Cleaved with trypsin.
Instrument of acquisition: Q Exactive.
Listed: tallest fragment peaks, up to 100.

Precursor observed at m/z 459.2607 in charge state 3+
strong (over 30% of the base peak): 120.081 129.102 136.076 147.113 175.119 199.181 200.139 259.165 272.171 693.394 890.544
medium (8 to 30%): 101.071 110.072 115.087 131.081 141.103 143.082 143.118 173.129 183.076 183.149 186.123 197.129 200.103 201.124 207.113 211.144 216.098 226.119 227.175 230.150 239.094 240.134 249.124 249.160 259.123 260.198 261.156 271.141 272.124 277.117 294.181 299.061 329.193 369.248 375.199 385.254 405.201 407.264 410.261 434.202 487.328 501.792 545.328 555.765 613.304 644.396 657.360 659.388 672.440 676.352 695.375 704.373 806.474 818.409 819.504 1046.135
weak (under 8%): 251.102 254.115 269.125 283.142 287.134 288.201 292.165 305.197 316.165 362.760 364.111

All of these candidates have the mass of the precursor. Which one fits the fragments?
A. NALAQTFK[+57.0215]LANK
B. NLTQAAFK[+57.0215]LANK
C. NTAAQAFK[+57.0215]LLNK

(C)
How many b and y ions match? 3 for A, 3 for B and 11 for C.

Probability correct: 0.90
Peak assignments:
101.071,Imm-Q
120.081,Imm-F
129.102,y1-H2O
131.081,y2²⁺
147.113,y1
216.098,b2
261.156,y2
269.125,b3-H2O
271.141,internal AAQ
287.134,b3
410.261,y6²⁺
487.328,y4
545.328,y9²⁺
672.440,y5
819.504,y6
890.544,y7